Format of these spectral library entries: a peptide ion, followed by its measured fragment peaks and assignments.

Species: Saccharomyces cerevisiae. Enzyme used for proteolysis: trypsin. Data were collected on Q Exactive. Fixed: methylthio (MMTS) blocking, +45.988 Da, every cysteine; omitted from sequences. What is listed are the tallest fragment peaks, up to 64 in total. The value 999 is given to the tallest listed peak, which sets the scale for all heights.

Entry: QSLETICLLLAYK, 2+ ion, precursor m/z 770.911
120.081 (941)
129.102 (957) y1-H2O
130.086 (184) y1-NH3
136.075 (873) immonium Y
147.112 (704) y1
159.076 (160)
159.091 (736)
159.112 (170)
171.076 (484)
173.128 (176)
175.119 (301)
187.070 (391)
188.102 (178) a2
198.086 (474) b2-H2O
201.122 (369)
215.138 (179)
216.098 (526) b2
217.081 (165)
217.135 (167)
226.154 (154)
243.133 (445)
288.118 (188)
294.144 (357)
310.174 (567) y2
311.170 (346) b3-H2O
326.170 (156)
329.181 (315) b3
381.210 (728) y3
434.232 (337)
440.216 (172) b4-H2O
494.297 (575) y4
524.231 (169)
563.274 (831)
581.289 (158)
607.378 (363) y5
676.360 (605)
747.392 (726)
761.898 (190) precursor-H2O^2
762.401 (299) precursor-NH3^2
766.343 (168)
803.321 (149)
818.432 (904)
869.460 (999) y7
870.453 (419)
879.426 (336)
916.414 (298) b8-H2O
947.471 (324)
982.529 (495) y8
992.517 (329)
993.471 (492)
1029.508 (346) b9-H2O
1034.514 (919)
1035.503 (162)
1040.488 (150)
1083.597 (777) y9
1084.586 (464)
1092.536 (344)
1155.571 (162)
1161.548 (397)
1179.561 (152)
1194.615 (150) y10-H2O
1212.624 (374) y10
1220.601 (386)
1325.703 (317) y11
Assignment confidence: very strong, 99%

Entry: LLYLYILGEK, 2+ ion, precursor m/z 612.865
86.097 (999) immonium L/I
101.071 (12)
102.055 (42) immonium E
110.071 (18)
120.081 (129)
129.102 (92) y1-H2O
130.086 (34) y1-NH3
136.075 (351) immonium Y
143.118 (12) int. LG-CO
147.112 (61) y1
157.133 (35)
171.112 (11) int. LG
175.119 (43)
183.149 (13)
185.165 (17)
199.107 (14)
199.180 (599) a2
201.123 (14)
213.087 (17)
215.138 (16)
227.175 (279) b2
249.159 (184) int. LY-CO
254.148 (14)
275.012 (11)
276.157 (11) y2
277.154 (148) int. LY
333.175 (145) y3
345.216 (41)
357.064 (28)
390.238 (119) b3
432.246 (11)
434.236 (36)
440.217 (88) int. YLY
446.260 (201) y4
473.283 (15)
491.256 (166)
503.324 (12) b4
525.307 (20)
553.299 (56) int. LYLY
559.343 (102) y5
572.327 (13)
576.298 (15)
586.366 (14)
604.334 (58)
717.424 (20)
722.294 (16)
722.406 (288) y6
835.491 (159) y7
846.462 (16)
859.393 (12)
891.408 (12)
919.421 (12)
956.427 (14)
998.553 (334) y8
1111.638 (49) y9
Assignment confidence: very strong, 99%

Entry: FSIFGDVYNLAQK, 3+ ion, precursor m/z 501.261
120.081 (619) immonium F
123.042 (66)
129.102 (86) y1-H2O
130.085 (65) y1-NH3
136.075 (999) immonium Y
147.112 (75) y1
169.133 (73)
173.127 (72)
198.991 (234)
212.164 (207)
235.108 (95) b2
252.155 (76)
253.160 (77)
257.159 (63) y2-H2O
258.144 (78) y2-NH3
275.171 (61) y2
278.115 (64) int. YN
299.170 (60) int. NLA
320.122 (72) int. FGD
330.181 (93) b3-H2O
346.207 (268) y3
391.203 (61)
459.292 (95) y4
573.334 (354) y5
736.392 (227) y6
Assignment confidence: very strong, 99%